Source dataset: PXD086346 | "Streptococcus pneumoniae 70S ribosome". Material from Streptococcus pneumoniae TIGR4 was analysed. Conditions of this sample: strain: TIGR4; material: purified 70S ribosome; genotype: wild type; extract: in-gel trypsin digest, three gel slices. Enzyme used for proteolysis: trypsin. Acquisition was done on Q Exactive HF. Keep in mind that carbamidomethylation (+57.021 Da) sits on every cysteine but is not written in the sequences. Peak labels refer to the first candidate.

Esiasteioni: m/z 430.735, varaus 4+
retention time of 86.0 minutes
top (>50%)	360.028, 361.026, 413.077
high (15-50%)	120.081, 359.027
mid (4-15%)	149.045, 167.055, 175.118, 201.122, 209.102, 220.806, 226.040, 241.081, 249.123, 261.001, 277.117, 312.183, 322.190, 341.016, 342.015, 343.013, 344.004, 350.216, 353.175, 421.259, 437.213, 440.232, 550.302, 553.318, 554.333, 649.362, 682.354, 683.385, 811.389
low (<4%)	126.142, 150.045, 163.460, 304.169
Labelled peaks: immonium F (120.081), y1 (175.118), y3 (440.232), int(HALD) (437.213), y5 (682.354), y4 (553.318), b6 (649.362), b3 (350.216), y6 (811.389), y2 (312.183), b4 (421.259)
Shortlist:
  VLHALDLFEELQHR, probability 99%
Calculated monoisotopic mass: 1718.9104 Da
Intensity explained: 23%
Bond coverage: 9 of 13
From protein: Septation ring formation regulator EzrA (ezrA, Q97RK0)
Location: 146-159
Species: Streptococcus pneumoniae
Order not shown by the fragments: V1-H3, L5-D6, L7-F8